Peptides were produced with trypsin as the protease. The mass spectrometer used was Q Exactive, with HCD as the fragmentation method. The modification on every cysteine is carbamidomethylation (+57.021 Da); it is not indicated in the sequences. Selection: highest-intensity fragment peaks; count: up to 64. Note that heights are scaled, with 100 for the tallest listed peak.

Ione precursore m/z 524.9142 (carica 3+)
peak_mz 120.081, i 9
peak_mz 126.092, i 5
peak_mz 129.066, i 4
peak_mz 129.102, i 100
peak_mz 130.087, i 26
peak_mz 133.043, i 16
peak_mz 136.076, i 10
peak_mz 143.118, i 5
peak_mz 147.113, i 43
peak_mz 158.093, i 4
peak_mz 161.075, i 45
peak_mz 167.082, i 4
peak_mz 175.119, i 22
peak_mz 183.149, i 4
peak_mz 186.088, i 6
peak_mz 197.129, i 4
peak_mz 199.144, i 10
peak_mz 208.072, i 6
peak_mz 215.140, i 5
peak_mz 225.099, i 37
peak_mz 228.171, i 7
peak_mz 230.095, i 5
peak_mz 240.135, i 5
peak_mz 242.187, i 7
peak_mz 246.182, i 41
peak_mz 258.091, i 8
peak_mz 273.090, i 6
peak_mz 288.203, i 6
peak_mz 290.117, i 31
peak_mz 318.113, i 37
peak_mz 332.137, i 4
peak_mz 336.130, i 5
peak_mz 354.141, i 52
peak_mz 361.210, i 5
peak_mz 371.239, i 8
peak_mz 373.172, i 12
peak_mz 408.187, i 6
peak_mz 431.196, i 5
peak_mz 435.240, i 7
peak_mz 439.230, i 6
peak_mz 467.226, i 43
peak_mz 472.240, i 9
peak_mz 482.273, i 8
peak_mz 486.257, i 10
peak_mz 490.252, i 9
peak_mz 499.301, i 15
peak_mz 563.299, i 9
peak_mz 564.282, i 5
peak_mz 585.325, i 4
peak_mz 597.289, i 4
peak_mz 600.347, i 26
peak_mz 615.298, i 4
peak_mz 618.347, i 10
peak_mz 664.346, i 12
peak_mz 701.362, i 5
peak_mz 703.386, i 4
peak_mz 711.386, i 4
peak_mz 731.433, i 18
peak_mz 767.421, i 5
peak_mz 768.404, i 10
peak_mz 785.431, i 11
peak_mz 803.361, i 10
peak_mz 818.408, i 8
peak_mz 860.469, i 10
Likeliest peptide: SHELPCGQTQM[Oxidation]IR
Confidence: 0.99
Close rivals: none
Modifications: oxidation on M11
Backbone bonds with an ion: 9 of 12
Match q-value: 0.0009
Cleavage: one end was not made by the enzyme
Order not shown by the fragments: S1-H2, C6-Q8
Peak identities: C(cam) immonium 133.043, y1-NH3 158.093, y1 175.119, b2 225.099, y2 288.203, b3-H2O 336.130, b3 354.141, y3-CH4SO 371.239, y3 435.240, a4 439.230, b4 467.226, y4-CH4SO 499.301, y4 563.299, b5 564.282, y5-CH4SO 600.347, y5 664.346, y7-CH4SO 785.431